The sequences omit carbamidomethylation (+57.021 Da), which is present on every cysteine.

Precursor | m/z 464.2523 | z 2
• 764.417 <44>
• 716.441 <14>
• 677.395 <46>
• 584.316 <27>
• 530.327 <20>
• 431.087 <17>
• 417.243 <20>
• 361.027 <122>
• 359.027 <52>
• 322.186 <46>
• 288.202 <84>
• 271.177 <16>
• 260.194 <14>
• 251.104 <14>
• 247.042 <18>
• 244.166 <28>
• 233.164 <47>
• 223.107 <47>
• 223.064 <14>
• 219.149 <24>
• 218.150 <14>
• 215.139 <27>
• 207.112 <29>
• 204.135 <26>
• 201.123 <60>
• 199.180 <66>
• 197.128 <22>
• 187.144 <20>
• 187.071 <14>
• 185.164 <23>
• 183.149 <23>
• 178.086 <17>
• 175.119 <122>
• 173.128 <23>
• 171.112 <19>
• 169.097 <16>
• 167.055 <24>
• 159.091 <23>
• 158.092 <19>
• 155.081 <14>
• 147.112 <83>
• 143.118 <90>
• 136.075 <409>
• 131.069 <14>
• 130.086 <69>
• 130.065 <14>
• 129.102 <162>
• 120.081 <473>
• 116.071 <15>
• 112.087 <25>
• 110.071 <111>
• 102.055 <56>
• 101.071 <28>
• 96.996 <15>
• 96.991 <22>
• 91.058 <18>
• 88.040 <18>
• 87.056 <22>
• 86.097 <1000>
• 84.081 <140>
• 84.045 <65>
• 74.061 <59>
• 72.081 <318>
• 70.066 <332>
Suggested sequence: YSFLELR (confident)
Elemental formula: C44H66N10O12
Theoretical neutral mass: 926.4862 Da
Precursor mass error: +4.2 ppm
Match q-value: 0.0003
Protein match: EF-hand calcium-binding domain-containing protein 14 (EFCAB14, O75071)
Protein's organism: Homo sapiens
Neutral mass: 926.490 Da
Matched peaks:
y1	175.119
y2	288.202
y3	417.243
y4	530.327
y5	677.395
b2	251.104
y1-NH3	158.092
y2-NH3	271.177
a2	223.107
Imm-E-H2O	84.045
Imm-L/I	86.097
Imm-E	102.055
Imm-R-NH3	112.087
Imm-F	120.081
Imm-Y	136.075

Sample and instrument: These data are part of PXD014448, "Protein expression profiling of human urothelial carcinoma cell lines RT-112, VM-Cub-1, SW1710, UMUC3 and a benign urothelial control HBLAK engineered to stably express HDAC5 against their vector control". This sample is of Homo sapiens origin. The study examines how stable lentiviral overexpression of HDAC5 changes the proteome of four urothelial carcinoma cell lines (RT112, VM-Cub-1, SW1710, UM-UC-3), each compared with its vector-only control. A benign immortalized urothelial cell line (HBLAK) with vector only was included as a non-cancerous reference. The sample: strain: RT-112; material: cultured cells; genotype: HDAC5 overexpression (lentiviral); health: urothelial carcinoma; medium: DMEM GlutaMAX with 10% fetal calf serum. The sample was digested using trypsin. MS/MS on Q Exactive, fragmentation by HCD.